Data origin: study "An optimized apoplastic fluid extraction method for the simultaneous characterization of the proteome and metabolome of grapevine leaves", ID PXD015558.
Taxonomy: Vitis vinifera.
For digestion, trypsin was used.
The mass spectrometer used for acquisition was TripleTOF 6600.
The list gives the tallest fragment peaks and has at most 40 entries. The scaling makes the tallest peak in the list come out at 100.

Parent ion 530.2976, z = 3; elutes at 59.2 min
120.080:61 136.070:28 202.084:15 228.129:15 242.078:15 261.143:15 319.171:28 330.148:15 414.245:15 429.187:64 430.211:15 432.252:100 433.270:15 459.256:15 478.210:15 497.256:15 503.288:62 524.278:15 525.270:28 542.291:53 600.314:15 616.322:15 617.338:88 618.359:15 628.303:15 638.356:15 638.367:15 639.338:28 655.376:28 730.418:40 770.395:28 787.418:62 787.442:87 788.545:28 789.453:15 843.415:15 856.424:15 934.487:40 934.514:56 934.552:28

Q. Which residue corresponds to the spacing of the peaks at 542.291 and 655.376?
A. Gap 113.085: leucine or isoleucine (L/I), residue mass 113.084.

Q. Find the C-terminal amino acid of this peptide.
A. Arginine (R)

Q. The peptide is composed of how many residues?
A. It contains 16 residues.

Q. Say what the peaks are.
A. y_3 +SGR (319.171), y_4 +L (432.252), y_5 +A (503.288), y_6 +N (617.338), y_7 +L (730.418), y_8 +G (787.442), y_9 +F (934.514), b_2 +NS (202.084), b_4 +GA (330.148), b_6 +VI (542.291), b_7 +I (655.376), y_4-H2O (414.245), y_6-NH3 (600.314), y_9-NH3²⁺ (459.256), b_3-NH3 (242.078), b_6-NH3 (525.270), b_7-NH3 (638.356), LN internal (228.129), F immonium (120.080)

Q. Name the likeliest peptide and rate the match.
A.
- NSGAVIIFGLNALSGR [0.99]

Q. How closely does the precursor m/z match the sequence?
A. Against the calculated m/z of 530.2984, the error is -1.5 ppm.

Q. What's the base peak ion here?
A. The peak at m/z 432.252 belongs to y_4, i.e. the last 4 residues (LSGR), charge 1+.

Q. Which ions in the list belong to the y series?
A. y3, y4, y5, y6, y7, y8 and y9.